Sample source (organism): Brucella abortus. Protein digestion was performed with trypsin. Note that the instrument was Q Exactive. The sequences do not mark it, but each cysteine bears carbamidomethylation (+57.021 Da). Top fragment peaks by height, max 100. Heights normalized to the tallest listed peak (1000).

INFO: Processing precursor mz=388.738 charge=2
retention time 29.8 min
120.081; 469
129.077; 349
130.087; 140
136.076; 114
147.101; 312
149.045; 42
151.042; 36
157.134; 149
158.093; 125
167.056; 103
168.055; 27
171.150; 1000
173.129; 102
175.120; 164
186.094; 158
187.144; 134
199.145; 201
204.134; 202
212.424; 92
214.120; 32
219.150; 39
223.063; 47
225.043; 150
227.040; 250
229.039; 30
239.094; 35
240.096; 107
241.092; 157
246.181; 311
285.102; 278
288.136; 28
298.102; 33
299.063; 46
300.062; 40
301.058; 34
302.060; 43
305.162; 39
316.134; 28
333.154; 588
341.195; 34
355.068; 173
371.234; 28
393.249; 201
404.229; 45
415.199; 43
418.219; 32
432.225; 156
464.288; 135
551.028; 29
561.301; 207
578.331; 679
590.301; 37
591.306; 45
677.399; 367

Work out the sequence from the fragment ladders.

For precursor m/z 388.738 and charge 2+: neutral mass 775.461 Da.

y series, read from the C-terminus, starting from water plus a proton (19.018):
y2 246.181: +227.163 = perhaps K + V (order unknown)
y3 393.249: +147.068 = F
y4 464.288: +71.039 = A
y5 578.331: +114.043 = N
y6 677.399: +99.068 = V
From the last y ion to the whole peptide (MH+): 99.07 = V

Reading, N- to C-terminus: VVNAF{227.163} (unresolved stretches are given as masses).

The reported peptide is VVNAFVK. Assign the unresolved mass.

- VK: calculated 227.163, observed 227.163
The peptide's calculated mass is 775.459 Da.

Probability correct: 99%
Annotated peaks:
246.181,y(2)
393.249,y(3)
464.288,y(4)
578.331,y(5)
677.399,y(6)
199.145,b(2)
130.087,y(1)-NH3
561.301,y(5)-NH3
171.150,a(2)
214.120,int(VN)
333.154,int(NAF)
432.225,int(VNAF)
120.081,imm(F)